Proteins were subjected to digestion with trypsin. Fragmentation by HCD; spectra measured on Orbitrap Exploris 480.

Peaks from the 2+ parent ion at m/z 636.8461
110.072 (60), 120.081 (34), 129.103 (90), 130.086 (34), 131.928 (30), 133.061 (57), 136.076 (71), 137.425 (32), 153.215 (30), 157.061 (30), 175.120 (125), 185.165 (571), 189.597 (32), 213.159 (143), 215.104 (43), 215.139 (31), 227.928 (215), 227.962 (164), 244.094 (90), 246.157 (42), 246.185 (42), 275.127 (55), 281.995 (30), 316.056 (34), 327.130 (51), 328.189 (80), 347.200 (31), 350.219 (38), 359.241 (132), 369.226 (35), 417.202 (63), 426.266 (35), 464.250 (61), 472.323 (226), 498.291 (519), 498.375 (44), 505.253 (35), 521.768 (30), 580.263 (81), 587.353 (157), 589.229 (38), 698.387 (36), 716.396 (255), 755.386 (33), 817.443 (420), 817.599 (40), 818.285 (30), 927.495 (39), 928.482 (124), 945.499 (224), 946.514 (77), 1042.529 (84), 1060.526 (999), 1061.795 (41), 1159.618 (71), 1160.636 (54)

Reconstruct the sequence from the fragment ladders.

The precursor has m/z 636.8461 and charge 2+, which gives a neutral mass of 1271.678 Da.

y-ion ladder, read starting at the C-terminus, from H2O plus a proton (19.018):
y1 175.120: +156.102 = R
y2 246.157: +71.037 = A
y3 359.241: +113.084 = L/I
y4 472.323: +113.082 = L/I
y5 587.353: +115.030 = D
y6 716.396: +129.043 = E
y7 817.443: +101.047 = T
y8 945.499: +128.056 = Q
y9 1060.526: +115.027 = D
Step from the last y ion to MH+: 212.16 = a mass that would fit L/I + V

We read the b series from the N-terminus, starting from a proton (1.007):
b2 213.159: +212.152 = a mass that would fit L/I + V
b3 328.189: +115.030 = D

So far the sequence reads [212.152 Da]DQTEDLLAR, with masses in place of the unread parts. Read L as L or I.

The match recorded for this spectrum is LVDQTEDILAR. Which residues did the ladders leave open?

Gap 212.152 -> LV (212.152)
The whole peptide comes to 1271.672 Da, against 1271.678 measured.

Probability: 0.99
What each peak is:
- y1, 175.120
- y2, 246.157
- y3, 359.241
- y4, 472.323
- y5, 587.353
- y6, 716.396
- y7, 817.443
- y8, 945.499
- y9, 1060.526
- y10, 1159.618
- b2, 213.159
- b3, 328.189
- y6-H2O, 698.387
- y8-H2O, 927.495
- y8-NH3, 928.482
- y8-H2O²⁺, 464.250
- y9-H2O, 1042.529
- y9-H2O²⁺, 521.768
- a2, 185.165
- int(VD), 215.104
- int(DQ), 244.094